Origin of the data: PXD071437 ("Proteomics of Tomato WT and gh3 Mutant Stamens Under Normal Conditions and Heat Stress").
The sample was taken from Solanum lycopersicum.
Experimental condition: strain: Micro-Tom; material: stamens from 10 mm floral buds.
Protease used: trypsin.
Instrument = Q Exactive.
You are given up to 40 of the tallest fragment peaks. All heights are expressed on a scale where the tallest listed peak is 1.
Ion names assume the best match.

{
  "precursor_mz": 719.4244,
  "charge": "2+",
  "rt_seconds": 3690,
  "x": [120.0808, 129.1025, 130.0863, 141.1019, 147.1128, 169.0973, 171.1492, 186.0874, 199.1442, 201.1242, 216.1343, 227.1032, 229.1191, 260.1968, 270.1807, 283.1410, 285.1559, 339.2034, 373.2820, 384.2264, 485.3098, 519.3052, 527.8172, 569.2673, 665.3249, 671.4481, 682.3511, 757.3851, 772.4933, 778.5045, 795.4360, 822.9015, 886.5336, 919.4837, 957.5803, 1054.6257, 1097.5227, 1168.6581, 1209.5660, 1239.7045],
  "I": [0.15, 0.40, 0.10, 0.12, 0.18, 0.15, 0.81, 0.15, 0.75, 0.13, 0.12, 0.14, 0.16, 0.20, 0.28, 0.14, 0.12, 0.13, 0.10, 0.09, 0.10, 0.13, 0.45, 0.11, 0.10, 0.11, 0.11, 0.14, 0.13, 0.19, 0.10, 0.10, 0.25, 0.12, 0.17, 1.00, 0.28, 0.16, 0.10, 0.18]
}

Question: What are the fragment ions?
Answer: {"y1+ +K": 147.1128, "y2+ +L": 260.1968, "y3+ +I": 373.2820, "y6+ +NAL": 671.4481, "y7+ +T": 772.4933, "y8+ +N": 886.5336, "y9+ +A": 957.5803, "y10+ +P": 1054.6257, "y10++": 527.8172, "y11+ +N": 1168.6581, "y12+ +A": 1239.7045, "b2+ +VV": 199.1442, "b3+ +A": 270.1807, "b4+ +N": 384.2264, "y1-H2O+": 129.1025, "y1-NH3+": 130.0863, "y10-NH3++": 519.3052, "a2+": 171.1492, "PA-CO internal": 141.1019, "PA internal": 169.0973, "AN internal": 186.0874, "ANP internal": 283.1410, "VAN internal": 285.1559, "PANTNA internal": 569.2673}

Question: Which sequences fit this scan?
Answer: VVANPANTNALILK - confident, 99%

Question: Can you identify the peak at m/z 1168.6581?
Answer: m/z 1168.6581 is identified as y11+, representing the last 11 residues (NPANTNALILK), charge 1+.

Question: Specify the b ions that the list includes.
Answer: b2, b3 and b4.

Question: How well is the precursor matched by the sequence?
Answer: Calc. m/z 719.4248, error -0.6 ppm.